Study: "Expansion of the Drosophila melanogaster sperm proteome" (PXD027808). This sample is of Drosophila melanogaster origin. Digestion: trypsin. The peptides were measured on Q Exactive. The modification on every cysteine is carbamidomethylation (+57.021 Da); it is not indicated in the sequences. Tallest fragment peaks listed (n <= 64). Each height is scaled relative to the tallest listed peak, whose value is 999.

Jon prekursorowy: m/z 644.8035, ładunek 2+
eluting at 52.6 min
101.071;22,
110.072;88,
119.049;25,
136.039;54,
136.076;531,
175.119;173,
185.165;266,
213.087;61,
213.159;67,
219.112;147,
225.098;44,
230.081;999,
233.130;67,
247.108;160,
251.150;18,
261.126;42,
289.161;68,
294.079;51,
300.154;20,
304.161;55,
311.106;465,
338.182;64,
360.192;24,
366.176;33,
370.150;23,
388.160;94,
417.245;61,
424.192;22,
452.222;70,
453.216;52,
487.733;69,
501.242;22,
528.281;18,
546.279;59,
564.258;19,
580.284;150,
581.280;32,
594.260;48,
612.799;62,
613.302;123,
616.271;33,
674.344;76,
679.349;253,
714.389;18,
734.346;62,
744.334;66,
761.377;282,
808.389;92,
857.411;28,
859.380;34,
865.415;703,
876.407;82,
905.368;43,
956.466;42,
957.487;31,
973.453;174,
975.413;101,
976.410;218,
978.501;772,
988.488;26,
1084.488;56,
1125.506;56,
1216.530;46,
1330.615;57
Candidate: YM[Oxidation]LGEVQYGGR 0.50 or YM[Oxidation]IGEVQYGGR 0.50
Mass alone cannot separate the I and L versions.
Precursor neutral mass: 1287.592 Da
Peak annotations (best match):
ion	m/z
immonium Q	101.07
immonium Y	136.08
y1	175.12
internal M[Oxidation]L-CO	233.13
b2-CH4SO	247.11
internal M[Oxidation]L	261.13
y3	289.16
internal LGE	300.15
b2	311.11
b3-CH4SO	360.19
b3	424.19
y4	452.22
y5	580.28
precursor-CH4SO++	612.80
y6	679.35
y7	808.39
y8	865.42
y9	978.50
Another precursor seems to contribute: VLYSHLDQPDSQEIER/3 at m/z 643.65, with b2 213.16, y2 304.16, y3 417.25, y5 674.34, y6 761.38, y7 876.41, y8 973.45